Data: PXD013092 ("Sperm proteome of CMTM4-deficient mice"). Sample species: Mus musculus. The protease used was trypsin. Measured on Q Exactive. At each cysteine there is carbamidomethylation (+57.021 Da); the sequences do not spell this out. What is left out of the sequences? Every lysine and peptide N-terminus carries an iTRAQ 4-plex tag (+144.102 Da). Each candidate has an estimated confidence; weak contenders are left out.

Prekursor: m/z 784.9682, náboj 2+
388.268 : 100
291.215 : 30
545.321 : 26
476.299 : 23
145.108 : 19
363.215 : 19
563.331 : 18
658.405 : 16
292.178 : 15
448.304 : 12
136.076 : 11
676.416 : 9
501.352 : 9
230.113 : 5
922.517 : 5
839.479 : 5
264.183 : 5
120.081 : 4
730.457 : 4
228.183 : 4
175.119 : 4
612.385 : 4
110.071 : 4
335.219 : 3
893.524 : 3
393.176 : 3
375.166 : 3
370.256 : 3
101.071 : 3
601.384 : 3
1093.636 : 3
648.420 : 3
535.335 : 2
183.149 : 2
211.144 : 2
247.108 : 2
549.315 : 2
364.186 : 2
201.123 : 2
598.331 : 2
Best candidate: FALSLYTQLPK (0.99)
Modified residues: only the fixed ones
Chemical formula: C70[13C]6H121N15[15N]2O18
Calculated monoisotopic mass: 1567.9218 Da
Error: +0.1 ppm
Intensity explained: 95%
Taxon: Mus musculus
Measured neutral mass: 1567.922 Da
Order taken from the database: T7-Q8
Interpreted peaks:
388.268  y2
291.215  y1
545.321  b4-H2O
476.299  b3
145.108  intact tag
363.215  b2
563.331  b4
658.405  b5-H2O
292.178  b1
448.304  a3
136.076  Y immonium
676.416  b5
501.352  y3
230.113  internal-TQ
922.517  b7-H2O
839.479  b6
264.183  a1
120.081  F immonium
730.457  y5
612.385  y4-NH3
335.219  a2
893.524  y6
393.176  internal-YTQ
375.166  internal-YTQ-H2O
370.256  y2-H2O
101.071  Q immonium
1093.636  y8
648.420  a5
535.335  a4
183.149  internal-LP-CO
211.144  internal-LP
364.186  internal-SLY
201.123  internal-LS